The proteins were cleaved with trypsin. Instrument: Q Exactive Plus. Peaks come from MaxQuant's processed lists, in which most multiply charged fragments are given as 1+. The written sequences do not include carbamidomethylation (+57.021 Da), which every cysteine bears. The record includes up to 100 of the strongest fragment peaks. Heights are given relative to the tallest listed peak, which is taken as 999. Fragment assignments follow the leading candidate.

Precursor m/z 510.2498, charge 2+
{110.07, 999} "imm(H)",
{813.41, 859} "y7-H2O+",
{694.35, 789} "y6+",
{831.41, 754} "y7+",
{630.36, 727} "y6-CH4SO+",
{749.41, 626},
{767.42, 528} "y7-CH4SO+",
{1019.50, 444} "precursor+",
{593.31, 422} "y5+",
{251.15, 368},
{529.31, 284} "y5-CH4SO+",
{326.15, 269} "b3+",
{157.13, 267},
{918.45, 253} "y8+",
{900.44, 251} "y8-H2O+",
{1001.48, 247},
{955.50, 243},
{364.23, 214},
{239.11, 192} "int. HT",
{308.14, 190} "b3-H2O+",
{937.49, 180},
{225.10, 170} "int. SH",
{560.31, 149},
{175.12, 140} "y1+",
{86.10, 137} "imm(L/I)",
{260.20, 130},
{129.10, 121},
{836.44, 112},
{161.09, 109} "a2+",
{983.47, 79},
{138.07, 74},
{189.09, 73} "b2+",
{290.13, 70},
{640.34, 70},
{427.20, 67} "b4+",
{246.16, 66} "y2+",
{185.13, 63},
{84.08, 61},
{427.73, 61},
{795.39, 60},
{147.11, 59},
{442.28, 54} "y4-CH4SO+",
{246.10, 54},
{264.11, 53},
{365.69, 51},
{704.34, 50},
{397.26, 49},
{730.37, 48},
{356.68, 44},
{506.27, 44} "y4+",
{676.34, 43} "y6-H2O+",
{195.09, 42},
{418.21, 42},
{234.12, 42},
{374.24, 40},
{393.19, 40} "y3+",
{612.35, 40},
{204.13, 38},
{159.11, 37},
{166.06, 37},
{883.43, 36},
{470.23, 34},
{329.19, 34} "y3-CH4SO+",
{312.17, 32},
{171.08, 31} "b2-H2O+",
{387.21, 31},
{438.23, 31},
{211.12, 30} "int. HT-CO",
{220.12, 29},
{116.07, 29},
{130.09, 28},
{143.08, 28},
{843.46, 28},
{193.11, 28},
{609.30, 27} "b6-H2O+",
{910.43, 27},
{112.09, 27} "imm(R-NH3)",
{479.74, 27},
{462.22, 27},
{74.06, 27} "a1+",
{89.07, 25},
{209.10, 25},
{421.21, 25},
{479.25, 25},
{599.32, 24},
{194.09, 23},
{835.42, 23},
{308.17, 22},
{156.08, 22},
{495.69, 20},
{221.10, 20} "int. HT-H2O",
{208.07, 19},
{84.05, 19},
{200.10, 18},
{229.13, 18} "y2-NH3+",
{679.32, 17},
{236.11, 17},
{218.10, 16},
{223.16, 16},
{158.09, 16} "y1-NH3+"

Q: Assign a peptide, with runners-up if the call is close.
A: TSHTSIM[+15.9949]AR (prob. 0.99)

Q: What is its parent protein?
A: Phosphoenolpyruvate-protein phosphotransferase (TUM16652_17300, A0ABD0BP84), residues 187 to 195; it is shared, with other genes numbering 6.